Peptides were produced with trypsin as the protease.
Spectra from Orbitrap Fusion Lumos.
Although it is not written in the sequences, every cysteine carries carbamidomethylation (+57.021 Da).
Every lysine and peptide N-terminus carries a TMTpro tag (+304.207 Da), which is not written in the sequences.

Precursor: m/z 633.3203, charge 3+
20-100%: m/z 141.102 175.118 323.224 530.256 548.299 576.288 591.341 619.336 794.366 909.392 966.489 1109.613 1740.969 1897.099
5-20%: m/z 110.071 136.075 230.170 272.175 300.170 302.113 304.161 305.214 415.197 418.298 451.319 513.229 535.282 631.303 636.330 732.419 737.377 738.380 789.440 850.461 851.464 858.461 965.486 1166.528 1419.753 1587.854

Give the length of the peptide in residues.
15 residues.

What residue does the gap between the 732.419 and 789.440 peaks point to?
Observed 57.021, residue mass 57.021, matched to glycine (G).

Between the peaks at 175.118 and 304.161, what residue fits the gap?
A gap of 129.043 fits glutamate (E), residue mass 129.043.

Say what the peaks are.
175.118,y1 +R
304.161,y2 +E
530.256,y4 +PE
631.303,y5 +T
794.366,y6 +Y
909.392,y7 +D
1166.528,y10 +GSL
548.299,b3 +GEG
619.336,b4 +A
732.419,b5 +I
789.440,b6 +G
415.197,y3-H2O
513.229,y4-NH3
858.461,b7-H2O
591.341,a4
136.075,immonium Y
305.214,whole tag

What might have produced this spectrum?
GEGAIGSLDYTPEER
Certainty: very high, 99%
Lower-ranked matches: none

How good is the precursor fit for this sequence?
By calculation the m/z is 633.3203, which means an error of 0.0 ppm.

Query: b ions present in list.
b3, b4, b5 and b6.